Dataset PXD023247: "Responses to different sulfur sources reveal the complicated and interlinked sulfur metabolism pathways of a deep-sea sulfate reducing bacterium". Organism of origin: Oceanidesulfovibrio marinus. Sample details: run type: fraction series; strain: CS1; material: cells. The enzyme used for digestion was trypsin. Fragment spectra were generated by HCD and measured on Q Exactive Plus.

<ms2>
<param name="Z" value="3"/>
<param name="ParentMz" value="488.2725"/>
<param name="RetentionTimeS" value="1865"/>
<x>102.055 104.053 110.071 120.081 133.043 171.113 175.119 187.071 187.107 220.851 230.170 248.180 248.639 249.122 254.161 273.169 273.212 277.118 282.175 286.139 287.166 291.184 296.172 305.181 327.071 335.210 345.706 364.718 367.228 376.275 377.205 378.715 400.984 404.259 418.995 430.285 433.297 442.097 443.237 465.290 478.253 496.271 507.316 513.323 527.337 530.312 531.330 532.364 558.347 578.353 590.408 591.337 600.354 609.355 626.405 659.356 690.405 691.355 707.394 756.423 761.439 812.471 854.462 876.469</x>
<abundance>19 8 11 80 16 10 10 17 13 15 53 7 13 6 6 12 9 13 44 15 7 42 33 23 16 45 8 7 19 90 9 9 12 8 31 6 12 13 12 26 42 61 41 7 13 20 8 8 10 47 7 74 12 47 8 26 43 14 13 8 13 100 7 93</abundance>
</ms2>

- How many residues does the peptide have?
  The peptide has 8 residues.

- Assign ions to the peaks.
  102.055  immonium E
104.053  immonium M
110.071  immonium H
120.081  immonium F
230.170  intact tag
248.639  b2 2+
249.122  internal-FE-CO
254.161  y2 2+
277.118  internal-FE
305.181  b3 2+
367.228  b1
376.275  y1
378.715  b4 2+
443.237  b5 2+
496.271  b2
507.316  y2
578.353  y3
609.355  b3
707.394  y4
756.423  b4
854.462  y5

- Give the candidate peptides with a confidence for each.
  [+229.1629]-HEIFEAMK[+229.1629]
Confidence: very likely

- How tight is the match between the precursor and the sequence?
  By calculation the m/z is 488.2758, which means an error of -6.8 ppm.

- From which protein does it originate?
  Large ribosomal subunit protein uL1 (rplA, A0A6P1ZIH1), residues 20 to 27.

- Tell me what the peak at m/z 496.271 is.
  The signal at m/z 496.271 corresponds to b2, namely the first 2 residues (HE), charge 1+.

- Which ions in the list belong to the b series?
  b1, b2, b3, b4 and b5.